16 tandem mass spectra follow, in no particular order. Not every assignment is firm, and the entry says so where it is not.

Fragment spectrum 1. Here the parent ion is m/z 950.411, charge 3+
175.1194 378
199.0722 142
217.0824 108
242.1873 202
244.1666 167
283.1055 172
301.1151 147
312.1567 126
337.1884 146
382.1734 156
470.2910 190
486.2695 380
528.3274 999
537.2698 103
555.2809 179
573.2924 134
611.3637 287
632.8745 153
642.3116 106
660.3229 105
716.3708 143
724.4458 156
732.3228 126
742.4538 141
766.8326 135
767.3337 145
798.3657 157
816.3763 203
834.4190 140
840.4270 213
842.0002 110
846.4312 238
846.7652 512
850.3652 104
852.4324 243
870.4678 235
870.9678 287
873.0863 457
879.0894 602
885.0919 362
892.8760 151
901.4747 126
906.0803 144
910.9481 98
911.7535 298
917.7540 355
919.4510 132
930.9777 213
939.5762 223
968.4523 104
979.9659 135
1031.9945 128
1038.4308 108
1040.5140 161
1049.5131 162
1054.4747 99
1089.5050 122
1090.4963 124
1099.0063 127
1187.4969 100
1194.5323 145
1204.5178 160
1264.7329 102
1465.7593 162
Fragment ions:
y4+ 528.3274
y1+ 175.1194
precursor-H3PO4+++ 917.7540
y5-H3PO4+ 611.3637
y8-H3PO4+ 939.5762
b8-H3PO4+ 816.3763
y8-H3PO4++ 470.2910
b5-H2O+ 555.2809
y6-H3PO4+ 724.4458
y11-H3PO4++ 632.8745
y12-H3PO4++ 716.3708
b2-H2O+ 199.0722
b5+ 573.2924
y16-H3PO4++ 919.4510
b3-H2O+ 312.1567
b2+ 217.0824
b6-H2O+ 642.3116
b6+ 660.3229
y16++ 968.4523
y11-H3PO4+ 1264.7329
Best hit: ESLKDSSS(ph)PGHDS(ph)PLDSKIT(ph)PQKR (weak, 60%); or ESLKDSSS(ph)PGHDS(ph)PLDS(ph)KITPQKR (very weak, 10%); or ESLKDSS(ph)SPGHDS(ph)PLDSKIT(ph)PQKR (very weak, 10%)
These differ only in where the modification sits.

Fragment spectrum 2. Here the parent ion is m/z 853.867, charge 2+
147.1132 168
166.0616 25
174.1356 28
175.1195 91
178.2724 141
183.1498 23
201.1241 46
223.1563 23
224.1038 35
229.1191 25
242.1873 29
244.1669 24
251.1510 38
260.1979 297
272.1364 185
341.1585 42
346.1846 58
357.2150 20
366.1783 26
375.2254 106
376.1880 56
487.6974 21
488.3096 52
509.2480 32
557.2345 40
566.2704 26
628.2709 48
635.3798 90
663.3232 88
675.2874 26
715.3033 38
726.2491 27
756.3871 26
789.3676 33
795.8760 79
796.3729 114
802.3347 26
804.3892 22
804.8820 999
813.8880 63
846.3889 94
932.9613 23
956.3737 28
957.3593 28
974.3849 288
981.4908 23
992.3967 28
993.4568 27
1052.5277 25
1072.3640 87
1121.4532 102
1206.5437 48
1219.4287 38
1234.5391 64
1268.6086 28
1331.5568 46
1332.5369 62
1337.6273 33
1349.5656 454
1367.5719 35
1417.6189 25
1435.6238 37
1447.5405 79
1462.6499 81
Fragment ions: no assignments
Best hit: none found

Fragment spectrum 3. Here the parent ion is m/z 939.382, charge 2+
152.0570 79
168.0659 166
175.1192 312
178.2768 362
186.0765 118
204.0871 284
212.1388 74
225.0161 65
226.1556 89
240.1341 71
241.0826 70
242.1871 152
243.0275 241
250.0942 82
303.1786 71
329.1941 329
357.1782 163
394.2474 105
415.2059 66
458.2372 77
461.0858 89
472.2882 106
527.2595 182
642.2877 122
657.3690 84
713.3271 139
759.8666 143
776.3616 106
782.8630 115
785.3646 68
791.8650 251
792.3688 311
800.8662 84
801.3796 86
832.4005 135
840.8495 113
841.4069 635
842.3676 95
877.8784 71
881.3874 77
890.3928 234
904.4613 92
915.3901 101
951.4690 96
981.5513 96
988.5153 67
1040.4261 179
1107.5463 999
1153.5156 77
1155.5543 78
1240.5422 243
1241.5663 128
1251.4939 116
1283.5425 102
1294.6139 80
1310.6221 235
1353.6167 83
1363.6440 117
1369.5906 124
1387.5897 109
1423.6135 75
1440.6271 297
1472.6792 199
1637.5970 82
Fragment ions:
y3+ 329.1941
y1+ 175.1192
b7-NH3+ 792.3688
precursor-H3PO4++ 890.3928
y5-H3PO4+ 527.2595
b2+ 242.1871
y7-H3PO4+ 713.3271
y6-H3PO4+ 642.2877
y11-H3PO4+ 1251.4939
y8-H3PO4+ 842.3676
b11-H3PO4+ 1155.5543
y4+ 458.2372
Best hit: LKAESIS(ph)EEADS(ph)EPGR (moderate, 80%); or LKAES(ph)ISEEADS(ph)EPGR (very weak, 20%)
These differ only in where the modification sits.

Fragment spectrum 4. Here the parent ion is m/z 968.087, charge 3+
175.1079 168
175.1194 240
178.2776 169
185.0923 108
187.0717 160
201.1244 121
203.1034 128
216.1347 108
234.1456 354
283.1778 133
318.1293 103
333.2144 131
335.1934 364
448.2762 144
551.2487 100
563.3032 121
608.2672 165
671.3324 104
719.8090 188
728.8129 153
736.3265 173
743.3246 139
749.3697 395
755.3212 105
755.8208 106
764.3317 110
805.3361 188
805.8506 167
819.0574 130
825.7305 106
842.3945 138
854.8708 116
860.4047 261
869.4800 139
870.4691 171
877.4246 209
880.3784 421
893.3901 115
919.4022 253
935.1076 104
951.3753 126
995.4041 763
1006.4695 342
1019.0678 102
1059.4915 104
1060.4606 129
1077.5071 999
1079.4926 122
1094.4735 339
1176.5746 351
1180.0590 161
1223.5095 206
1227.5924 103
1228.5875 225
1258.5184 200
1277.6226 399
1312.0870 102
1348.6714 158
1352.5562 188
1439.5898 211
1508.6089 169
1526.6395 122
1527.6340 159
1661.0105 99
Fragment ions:
y10+ 1077.5071
y12+ 1277.6226
y7+ 749.3697
y3+ 335.1934
y2+ 234.1456
y11+ 1176.5746
y9+ 1006.4695
y8-NH3+ 860.4047
y8+ 877.4246
b12-H3PO4+ 1258.5184
a2+ 175.1079
EG internal 187.0717
y13+ 1348.6714
b14-H3PO4++ 728.8129
y4+ 448.2762
b10+ 1060.4606
b2+ 203.1034
y5+ 563.3032
TV internal 201.1244
b15-H3PO4++ 764.3317
y2-H2O+ 216.1347
b2-H2O+ 185.0923
y10-H2O+ 1059.4915
b3+ 318.1293
Best hit: TTDEGAKNNEES(ph)PTATVAEQGEDITSK (very strong, 98%)

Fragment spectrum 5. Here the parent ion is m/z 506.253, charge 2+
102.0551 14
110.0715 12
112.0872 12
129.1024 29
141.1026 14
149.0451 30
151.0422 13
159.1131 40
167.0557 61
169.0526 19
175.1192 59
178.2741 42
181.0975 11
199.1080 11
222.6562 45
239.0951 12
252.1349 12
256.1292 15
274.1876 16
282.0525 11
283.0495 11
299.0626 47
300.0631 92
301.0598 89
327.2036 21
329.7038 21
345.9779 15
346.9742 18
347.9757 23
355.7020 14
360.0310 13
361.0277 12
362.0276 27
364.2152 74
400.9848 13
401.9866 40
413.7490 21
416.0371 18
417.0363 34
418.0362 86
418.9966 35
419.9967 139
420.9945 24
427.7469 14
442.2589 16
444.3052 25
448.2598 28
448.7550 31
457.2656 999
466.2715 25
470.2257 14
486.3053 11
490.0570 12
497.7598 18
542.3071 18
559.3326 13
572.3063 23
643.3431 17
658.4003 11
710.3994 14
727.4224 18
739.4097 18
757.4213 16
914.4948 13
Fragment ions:
precursor-H3PO4++ 457.2656
y6-H3PO4++ 364.2152
y1+ 175.1192
a2+ 159.1131
y3+ 444.3052
y7-H3PO4++ 413.7490
y5++ 329.7038
y6-H3PO4+ 727.4224
b7-H3PO4+ 739.4097
y4-NH3+ 542.3071
b3-H3PO4+ 256.1292
b5-H3PO4+ 470.2257
y4+ 559.3326
R-NH3 immonium 112.0872
y5+ 658.4003
Best hit: SVS(ph)VDIRR (very strong, 98%)

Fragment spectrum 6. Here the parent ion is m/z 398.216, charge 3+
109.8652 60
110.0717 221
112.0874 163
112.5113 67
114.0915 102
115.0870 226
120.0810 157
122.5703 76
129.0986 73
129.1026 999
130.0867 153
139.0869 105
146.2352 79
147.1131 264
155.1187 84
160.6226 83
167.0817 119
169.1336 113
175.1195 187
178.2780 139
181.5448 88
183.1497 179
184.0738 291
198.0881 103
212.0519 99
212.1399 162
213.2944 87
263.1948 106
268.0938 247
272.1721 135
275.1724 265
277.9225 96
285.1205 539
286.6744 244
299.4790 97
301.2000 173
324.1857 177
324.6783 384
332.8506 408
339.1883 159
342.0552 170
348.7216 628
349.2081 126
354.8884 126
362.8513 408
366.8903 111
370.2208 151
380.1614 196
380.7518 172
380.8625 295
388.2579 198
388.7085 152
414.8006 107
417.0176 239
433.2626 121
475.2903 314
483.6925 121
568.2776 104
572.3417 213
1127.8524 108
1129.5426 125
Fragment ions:
y1-H2O+ 129.1026
y5+ 475.2903
y3+ 275.1724
y1+ 147.1131
y6++ 286.6744
y6+ 572.3417
y4+ 388.2579
b2-H2O+ 212.1399
y1-NH3+ 130.0867
y9-H3PO4++ 433.2626
Best hit: TKPLT(ph)PSIGAK (strong, 90%); or T(ph)KPLTPSIGAK (very weak, 10%)
These differ only in where the modification sits.

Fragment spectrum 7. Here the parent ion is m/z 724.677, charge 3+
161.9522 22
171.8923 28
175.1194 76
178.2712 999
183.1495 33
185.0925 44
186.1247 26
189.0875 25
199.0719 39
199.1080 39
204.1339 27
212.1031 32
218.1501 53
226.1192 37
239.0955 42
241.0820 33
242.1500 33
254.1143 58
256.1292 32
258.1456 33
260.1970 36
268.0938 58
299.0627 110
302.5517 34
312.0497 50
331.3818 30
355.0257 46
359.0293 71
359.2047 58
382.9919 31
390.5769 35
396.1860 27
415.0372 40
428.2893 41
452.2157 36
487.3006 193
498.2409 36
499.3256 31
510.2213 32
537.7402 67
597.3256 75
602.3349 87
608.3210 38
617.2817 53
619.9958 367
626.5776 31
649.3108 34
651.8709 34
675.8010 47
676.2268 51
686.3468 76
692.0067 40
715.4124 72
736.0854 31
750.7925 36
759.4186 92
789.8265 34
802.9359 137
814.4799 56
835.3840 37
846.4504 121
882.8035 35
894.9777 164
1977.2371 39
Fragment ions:
y4+ 487.3006
y18++ 894.9777
y16++ 802.9359
y17++ 846.4504
y15++ 759.4186
y20+++ 686.3468
y1+ 175.1194
y6+ 715.4124
y3+ 359.2047
y7+ 814.4799
SKVL internal 428.2893
b2-H2O+ 199.0719
y12++ 651.8709
SAV internal 258.1456
a2+ 189.0875
Best hit: DTS(ph)PSSGSAVSSSKVLDKPSR (moderate, 70%); or DT(ph)SPSSGSAVSSSKVLDKPSR (very weak, 30%)
These differ only in where the modification sits.

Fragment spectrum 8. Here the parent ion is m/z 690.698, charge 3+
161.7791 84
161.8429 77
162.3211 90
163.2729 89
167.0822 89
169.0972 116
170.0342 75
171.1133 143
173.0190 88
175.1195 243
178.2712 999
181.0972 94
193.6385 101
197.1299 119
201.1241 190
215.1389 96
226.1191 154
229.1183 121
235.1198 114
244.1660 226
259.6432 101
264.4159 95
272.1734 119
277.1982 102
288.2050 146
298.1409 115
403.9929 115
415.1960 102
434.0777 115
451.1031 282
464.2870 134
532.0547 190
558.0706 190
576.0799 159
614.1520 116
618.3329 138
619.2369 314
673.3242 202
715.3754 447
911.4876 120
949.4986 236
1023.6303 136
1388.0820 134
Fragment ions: no assignments
Best hit: unidentified

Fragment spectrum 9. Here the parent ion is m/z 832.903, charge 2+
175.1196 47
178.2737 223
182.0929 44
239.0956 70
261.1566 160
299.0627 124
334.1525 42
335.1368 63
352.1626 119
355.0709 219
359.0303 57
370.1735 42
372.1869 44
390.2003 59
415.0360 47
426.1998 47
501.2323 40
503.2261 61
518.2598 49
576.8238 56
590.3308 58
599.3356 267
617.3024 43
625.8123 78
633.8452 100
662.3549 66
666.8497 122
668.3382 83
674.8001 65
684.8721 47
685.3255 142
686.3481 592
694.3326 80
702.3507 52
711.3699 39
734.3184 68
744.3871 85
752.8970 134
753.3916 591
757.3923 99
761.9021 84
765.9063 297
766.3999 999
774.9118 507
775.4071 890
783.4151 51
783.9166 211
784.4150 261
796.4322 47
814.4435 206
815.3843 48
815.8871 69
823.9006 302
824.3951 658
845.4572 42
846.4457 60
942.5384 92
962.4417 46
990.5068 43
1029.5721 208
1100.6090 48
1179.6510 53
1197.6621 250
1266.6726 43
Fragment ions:
precursor-NH3++ 824.3951
y7+ 686.3481
b8-H3PO4+ 753.3916
precursor-H2O++ 823.9006
y12++ 599.3356
precursor-H3PO4++ M+1 784.4150
y12+ 1197.6621
precursor-H3PO4++ 783.9166
y10+ 1029.5721
y8+ 814.4435
y3+ 261.1566
y13-H3PO4++ 633.8452
y9+ 942.5384
y7-H2O+ 668.3382
y4+ 390.2003
y12-H2O++ 590.3308
y12-H2O+ 1179.6510
y5+ 518.2598
y11+ 1100.6090
PAQE internal 426.1998
y8-H2O+ 796.4322
b9-NH3+ 962.4417
y4-H2O+ 372.1869
b2-H2O+ 182.0929
y13-H3PO4+ 1266.6726
b4-H3PO4+ 370.1735
y5-NH3+ 501.2323
Best hit: QATS(ph)PASKKPAQEGGK (very strong, 98%)

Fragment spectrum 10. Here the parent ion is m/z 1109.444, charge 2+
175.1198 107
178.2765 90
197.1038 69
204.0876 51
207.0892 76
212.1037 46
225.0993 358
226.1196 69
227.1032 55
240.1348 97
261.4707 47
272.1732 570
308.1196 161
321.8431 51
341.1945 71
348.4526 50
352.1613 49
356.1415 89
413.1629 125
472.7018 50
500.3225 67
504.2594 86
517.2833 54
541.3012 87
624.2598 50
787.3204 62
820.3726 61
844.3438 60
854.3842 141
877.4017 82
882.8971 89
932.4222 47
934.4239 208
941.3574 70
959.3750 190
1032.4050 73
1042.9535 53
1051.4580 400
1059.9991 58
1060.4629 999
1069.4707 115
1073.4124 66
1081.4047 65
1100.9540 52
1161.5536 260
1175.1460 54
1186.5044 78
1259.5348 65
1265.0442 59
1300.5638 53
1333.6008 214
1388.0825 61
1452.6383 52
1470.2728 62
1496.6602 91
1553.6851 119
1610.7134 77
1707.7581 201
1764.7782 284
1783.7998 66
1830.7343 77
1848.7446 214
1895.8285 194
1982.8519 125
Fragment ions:
precursor-H3PO4++ 1060.4629
y2+ 272.1732
b2+ 225.0993
y18-H3PO4+ 1764.7782
y11-H3PO4+ 1161.5536
y13-H3PO4+ 1333.6008
b19-H3PO4+ 1848.7446
y9-H3PO4+ 934.4239
y17-H3PO4+ 1707.7581
y19-H3PO4+ 1895.8285
b10+ 959.3750
y17-H3PO4++ 854.3842
b4+ 413.1629
y20-H3PO4+ 1982.8519
y15-H3PO4+ 1553.6851
y1+ 175.1198
y14-H3PO4+ 1496.6602
b3+ 356.1415
y18-H3PO4++ 882.8971
y4-H3PO4+ 504.2594
y8-H3PO4+ 877.4017
b12+ 1186.5044
y16-H3PO4+ 1610.7134
b2-H2O+ 207.0892
y9+ 1032.4050
y3-H3PO4+ 341.1945
b10-H2O+ 941.3574
a2+ 197.1038
b11+ 1073.4124
y11+ 1259.5348
b8+ 787.3204
y7-H3PO4+ 820.3726
b9+ 844.3438
b7+ 624.2598
GPG internal 212.1037
Best hit: HSMGPGGYGDNLGGGQMYS(ph)PR (very strong, 99%)

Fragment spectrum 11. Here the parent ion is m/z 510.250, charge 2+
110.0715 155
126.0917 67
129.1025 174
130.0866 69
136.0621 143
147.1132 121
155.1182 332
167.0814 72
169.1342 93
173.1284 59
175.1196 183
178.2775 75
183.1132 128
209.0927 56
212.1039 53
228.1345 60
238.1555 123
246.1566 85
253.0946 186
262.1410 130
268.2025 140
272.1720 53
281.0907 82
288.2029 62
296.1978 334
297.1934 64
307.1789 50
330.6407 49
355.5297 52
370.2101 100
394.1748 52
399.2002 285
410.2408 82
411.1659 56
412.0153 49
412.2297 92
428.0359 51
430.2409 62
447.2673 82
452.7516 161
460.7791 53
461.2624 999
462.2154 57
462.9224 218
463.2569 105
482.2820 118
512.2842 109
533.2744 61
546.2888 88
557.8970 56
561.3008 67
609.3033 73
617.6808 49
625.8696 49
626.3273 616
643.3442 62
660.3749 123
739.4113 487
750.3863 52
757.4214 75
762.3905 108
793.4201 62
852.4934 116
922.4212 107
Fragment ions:
precursor-H3PO4++ 461.2624
y5+ 626.3273
y6+ 739.4113
b3-H3PO4+ 296.1978
y3+ 399.2002
a2+ 253.0946
y1-H2O+ 129.1025
H immonium 110.0715
y2+ 262.1410
b2-H3PO4+ 183.1132
y1+ 147.1132
y7+ 852.4934
y4+ 512.2842
y6++ 370.2101
b4-H3PO4+ 410.2408
b2+ 281.0907
y5-NH3+ 609.3033
y1-NH3+ 130.0866
LN internal 228.1345
b3+ 394.1748
Best hit: S(ph)LLNIHDK (very strong, 99%)

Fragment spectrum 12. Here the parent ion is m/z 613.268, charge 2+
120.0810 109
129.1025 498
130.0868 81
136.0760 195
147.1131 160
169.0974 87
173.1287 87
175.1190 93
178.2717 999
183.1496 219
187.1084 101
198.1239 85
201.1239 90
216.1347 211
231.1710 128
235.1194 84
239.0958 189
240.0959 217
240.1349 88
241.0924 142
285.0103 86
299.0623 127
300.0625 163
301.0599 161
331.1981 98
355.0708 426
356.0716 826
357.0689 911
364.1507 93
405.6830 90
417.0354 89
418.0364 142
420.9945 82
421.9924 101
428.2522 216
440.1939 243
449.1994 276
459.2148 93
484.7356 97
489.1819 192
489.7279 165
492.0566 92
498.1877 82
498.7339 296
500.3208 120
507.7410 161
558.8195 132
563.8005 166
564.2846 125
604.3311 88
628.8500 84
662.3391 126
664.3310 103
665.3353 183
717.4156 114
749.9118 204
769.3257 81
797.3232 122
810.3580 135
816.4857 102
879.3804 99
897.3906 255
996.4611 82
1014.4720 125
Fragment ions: no assignments
Best hit: unidentified

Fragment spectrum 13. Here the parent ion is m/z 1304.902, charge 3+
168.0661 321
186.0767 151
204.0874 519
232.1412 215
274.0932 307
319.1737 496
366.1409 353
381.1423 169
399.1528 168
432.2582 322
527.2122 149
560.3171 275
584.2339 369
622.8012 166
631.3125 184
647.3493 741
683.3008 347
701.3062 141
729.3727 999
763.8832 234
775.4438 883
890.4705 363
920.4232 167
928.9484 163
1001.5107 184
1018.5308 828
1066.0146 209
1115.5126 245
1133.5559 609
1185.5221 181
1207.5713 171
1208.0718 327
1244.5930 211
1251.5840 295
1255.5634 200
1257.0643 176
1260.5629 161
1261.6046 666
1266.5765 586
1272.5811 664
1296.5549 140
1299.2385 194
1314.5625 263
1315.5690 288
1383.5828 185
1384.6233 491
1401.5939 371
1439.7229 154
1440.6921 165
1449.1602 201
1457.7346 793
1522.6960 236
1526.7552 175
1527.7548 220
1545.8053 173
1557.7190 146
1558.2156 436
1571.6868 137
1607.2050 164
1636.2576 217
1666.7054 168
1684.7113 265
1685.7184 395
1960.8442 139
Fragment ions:
y13++ 729.3727
y7+ 775.4438
y9+ 1018.5308
y13+ 1457.7346
y6+ 647.3493
y10+ 1133.5559
y3+ 319.1737
y28-H3PO4++ M+1 1558.2156
b16+ M+1 1685.7184
b13+ 1401.5939
b6-H2O+ 584.2339
y8+ 890.4705
b7-H2O+ 683.3008
y22-H3PO4++ M+1 1208.0718
y4+ 432.2582
b12+ M+1 1315.5690
y5+ 560.3171
b16+ 1684.7113
b12+ 1314.5625
y14-H3PO4++ 763.8832
y14-H3PO4+ M+1 1527.7548
y2+ 232.1412
y11-NH3+ 1244.5930
y19-H3PO4++ 1066.0146
precursor-NH3+++ 1299.2385
b13-H2O+ 1383.5828
y11++ 631.3125
y9-NH3+ 1001.5107
b11+ 1185.5221
y14-H3PO4+ 1526.7552
y22-H3PO4++ 1207.5713
b4-H2O+ 399.1528
b16-H2O+ 1666.7054
y16++ 920.4232
y11-NH3++ 622.8012
y13-H2O+ 1439.7229
b5-H2O+ 527.2122
y28-H3PO4++ 1557.7190
b7+ 701.3062
b12-H2O+ 1296.5549
Best hit: EGETQGVAFEHESPADFQNSQS(ph)PVQDQDKSQLSGR (very strong, 98%)

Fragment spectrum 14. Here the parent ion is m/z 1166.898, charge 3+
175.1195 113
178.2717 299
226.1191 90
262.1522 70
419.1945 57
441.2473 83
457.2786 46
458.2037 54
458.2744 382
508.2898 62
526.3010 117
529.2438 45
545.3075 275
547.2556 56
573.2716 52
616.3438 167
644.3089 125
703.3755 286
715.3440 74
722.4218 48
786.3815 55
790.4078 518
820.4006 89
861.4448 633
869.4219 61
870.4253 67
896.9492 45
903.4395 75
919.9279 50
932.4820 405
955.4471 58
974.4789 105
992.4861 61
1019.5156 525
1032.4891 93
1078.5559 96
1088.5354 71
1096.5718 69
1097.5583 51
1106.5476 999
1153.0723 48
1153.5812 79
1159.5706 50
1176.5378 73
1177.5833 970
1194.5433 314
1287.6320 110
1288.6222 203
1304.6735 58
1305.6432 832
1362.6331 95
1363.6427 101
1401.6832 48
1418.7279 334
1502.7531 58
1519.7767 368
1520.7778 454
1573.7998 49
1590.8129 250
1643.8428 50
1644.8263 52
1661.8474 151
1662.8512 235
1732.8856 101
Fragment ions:
y12+ 1106.5476
y13+ 1177.5833
y14+ 1305.6432
y9+ 861.4448
y11+ 1019.5156
y8+ 790.4078
y16+ M+1 1520.7778
y10+ 932.4820
y4+ 458.2744
y16+ 1519.7767
y15+ 1418.7279
b11+ 1194.5433
y7+ 703.3755
y5+ 545.3075
y17+ 1590.8129
y18+ M+1 1662.8512
y14-NH3+ 1288.6222
y6+ 616.3438
y18+ 1661.8474
b5-H3PO4+ 526.3010
y1+ 175.1195
y14-H2O+ 1287.6320
b9-H2O+ 974.4789
b13+ M+1 1363.6427
y19+ 1732.8856
b13+ 1362.6331
PAG internal 226.1191
b7+ 820.4006
y4-NH3+ 441.2473
y25++ M+1 1153.5812
b8-H2O+ 903.4395
b11-H2O+ 1176.5378
y12-H2O+ 1088.5354
y2+ 262.1522
b11-H3PO4+ 1096.5718
b9+ 992.4861
y16-NH3+ 1502.7531
PSYA internal 419.1945
PAGPSY internal 573.2716
y18-NH3+ 1644.8263
b11-H3PO4+ M+1 1097.5583
y13-H2O+ 1159.5706
y18-H2O+ 1643.8428
y17-NH3+ 1573.7998
y25++ 1153.0723
b7-H3PO4+ 722.4218
b4+ 457.2786
Best hit: INKTS(ph)PVTASDPAGPSYAAATLQASSAASSASPVSR (strong, 95%)

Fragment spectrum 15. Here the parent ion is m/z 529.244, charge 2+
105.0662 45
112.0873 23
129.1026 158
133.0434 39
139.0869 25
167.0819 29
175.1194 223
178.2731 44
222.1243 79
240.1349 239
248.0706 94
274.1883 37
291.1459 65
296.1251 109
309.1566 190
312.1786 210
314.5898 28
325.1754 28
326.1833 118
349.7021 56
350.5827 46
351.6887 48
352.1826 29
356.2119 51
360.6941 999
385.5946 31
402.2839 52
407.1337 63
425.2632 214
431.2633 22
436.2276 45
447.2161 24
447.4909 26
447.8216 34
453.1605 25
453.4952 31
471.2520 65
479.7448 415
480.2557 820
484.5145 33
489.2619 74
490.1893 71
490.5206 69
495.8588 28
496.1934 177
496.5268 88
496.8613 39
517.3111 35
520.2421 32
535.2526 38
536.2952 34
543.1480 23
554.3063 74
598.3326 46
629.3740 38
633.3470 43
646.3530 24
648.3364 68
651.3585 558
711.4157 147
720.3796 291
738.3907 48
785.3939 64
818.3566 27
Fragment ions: no assignments
Best hit: no reliable match

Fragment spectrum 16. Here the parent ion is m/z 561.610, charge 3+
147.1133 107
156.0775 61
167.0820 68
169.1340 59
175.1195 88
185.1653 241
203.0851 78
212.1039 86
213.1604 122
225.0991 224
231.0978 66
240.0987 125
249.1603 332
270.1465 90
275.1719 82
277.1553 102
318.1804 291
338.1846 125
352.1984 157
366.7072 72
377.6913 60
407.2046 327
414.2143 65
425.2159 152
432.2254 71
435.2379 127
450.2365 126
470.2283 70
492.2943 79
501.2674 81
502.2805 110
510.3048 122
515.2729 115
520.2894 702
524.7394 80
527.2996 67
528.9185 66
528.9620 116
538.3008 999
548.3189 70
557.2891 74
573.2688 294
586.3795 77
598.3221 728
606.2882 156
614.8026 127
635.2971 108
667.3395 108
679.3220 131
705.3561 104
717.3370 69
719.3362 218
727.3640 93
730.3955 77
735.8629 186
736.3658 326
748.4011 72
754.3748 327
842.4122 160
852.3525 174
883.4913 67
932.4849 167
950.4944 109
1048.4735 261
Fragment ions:
b5+ 538.3008
y5+ 598.3221
b5-H2O+ 520.2894
b4-H2O+ 407.2046
y7-H3PO4+ 754.3748
y10++ 573.2688
b6++ 318.1804
y9+ 1048.4735
b2+ 225.0991
y7+ 852.3525
b4+ 425.2159
b3+ 338.1846
a5+ 510.3048
y9-H3PO4+ 950.4944
y6-H3PO4+ 667.3395
y1+ 147.1133
y2+ 275.1719
y4+ 501.2674
y9++ 524.7394
b7++ 366.7072
y7-H3PO4++ 377.6913
Best hit: HSLSIPPVSS(ph)PPEQK (strong, 90%); or HSLSIPPVS(ph)SPPEQK (very weak, 10%)
These differ only in where the modification sits.

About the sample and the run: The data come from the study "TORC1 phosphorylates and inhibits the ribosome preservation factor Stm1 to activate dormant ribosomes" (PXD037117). Species in the dataset: Saccharomyces cerevisiae and Homo sapiens. The experiment used Orbitrap Fusion Lumos as its mass spectrometer.